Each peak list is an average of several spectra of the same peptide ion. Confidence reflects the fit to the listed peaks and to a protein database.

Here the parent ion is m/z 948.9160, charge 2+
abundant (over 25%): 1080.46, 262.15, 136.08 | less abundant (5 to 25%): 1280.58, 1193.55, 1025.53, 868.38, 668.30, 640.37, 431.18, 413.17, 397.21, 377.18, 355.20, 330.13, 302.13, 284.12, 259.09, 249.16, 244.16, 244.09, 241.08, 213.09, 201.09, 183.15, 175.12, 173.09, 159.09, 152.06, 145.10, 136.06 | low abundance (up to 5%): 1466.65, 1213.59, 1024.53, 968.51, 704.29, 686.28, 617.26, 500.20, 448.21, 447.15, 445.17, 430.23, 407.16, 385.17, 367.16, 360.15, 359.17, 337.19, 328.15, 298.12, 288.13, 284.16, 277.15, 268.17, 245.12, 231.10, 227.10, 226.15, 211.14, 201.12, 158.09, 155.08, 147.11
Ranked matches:
- TAEEWSIPDAEGYAN(deam)SR | 0.99
PTMs: deamidation on N15
Formula: C81H117N21O32
Calculated mass: 1895.8174 Da
Matched intensity: 79%
Backbone bonds with an ion: 12 of 16
What each peak is: 136.08 -> Imm-Y; 145.10 -> a2; 155.08 -> b2-H2O; 158.09 -> y1-NH3; 159.09 -> Imm-W; 173.09 -> b2; 175.12 -> y1; 183.15 -> internal IP-CO; 201.09 -> internal AE; 201.12 -> internal SI; 211.14 -> internal IP; 213.09 -> internal PD; 231.10 -> internal EE-CO; 241.08 -> internal EE-H2O; 245.12 -> y2-NH3; 259.09 -> internal EE; 262.15 -> y2; 284.12 -> b3-H2O; 302.13 -> b3; 330.13 -> internal AEE; 359.17 -> y3-H2O; 360.15 -> y3-NH3; 377.18 -> y3; 397.21 -> internal IPDA; 407.16 -> internal GYAN(deam); 413.17 -> b4-H2O; 431.18 -> b4; 445.17 -> internal EEW; 448.21 -> y4; 617.26 -> b5; 668.30 -> y6; 686.28 -> b6-H2O; 704.29 -> b6; 868.38 -> y8; 1080.46 -> y10; 1193.55 -> y11; 1280.58 -> y12; 1466.65 -> y13

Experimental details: The sample analysed here came from Escherichia coli. The fragments were produced by HCD.